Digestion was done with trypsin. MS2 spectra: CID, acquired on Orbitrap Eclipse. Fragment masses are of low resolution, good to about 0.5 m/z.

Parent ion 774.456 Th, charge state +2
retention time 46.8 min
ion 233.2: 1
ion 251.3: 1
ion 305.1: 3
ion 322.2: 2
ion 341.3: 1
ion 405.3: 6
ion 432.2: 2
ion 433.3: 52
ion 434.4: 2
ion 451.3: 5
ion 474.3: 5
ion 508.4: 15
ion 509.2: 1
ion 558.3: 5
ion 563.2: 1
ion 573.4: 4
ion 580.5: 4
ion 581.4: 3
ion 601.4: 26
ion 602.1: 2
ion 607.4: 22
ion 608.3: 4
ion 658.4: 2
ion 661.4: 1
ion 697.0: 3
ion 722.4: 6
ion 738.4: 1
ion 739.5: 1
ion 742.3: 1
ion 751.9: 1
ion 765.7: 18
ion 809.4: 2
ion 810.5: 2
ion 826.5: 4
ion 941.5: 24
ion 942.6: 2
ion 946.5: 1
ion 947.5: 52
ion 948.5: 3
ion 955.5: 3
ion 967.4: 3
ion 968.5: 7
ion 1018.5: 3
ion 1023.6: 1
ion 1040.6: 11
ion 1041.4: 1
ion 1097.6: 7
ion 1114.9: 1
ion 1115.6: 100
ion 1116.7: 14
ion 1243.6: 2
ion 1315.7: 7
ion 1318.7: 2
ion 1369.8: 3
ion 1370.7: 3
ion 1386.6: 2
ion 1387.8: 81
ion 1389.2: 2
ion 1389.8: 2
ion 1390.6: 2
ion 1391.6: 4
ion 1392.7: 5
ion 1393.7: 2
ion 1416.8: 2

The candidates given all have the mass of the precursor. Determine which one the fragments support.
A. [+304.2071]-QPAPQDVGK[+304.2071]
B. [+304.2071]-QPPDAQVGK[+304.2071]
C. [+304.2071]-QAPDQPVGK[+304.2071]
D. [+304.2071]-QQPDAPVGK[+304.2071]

Selected: A, [+304.2071]-QPAPQDVGK[+304.2071]. Matched ions (b and y): 15 for A, 11 for B, 12 for C and 10 for D.

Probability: 0.99
Fragment annotation:
405.3: a1
433.3: b1
434.4: b1 13C
451.3: y1
474.3: y6 2+
508.4: y2
509.2: y2 13C
558.3: y8 2+
573.4: a3
601.4: b3
607.4: y3
608.3: y3 13C
722.4: y4
765.7: parent-H2O 2+
826.5: b5
941.5: b6
942.6: b6 13C
947.5: y6
948.5: y6 13C
1018.5: y7
1023.6: b7-NH3
1040.6: b7
1041.4: b7 13C
1097.6: b8
1115.6: y8
1116.7: y8 13C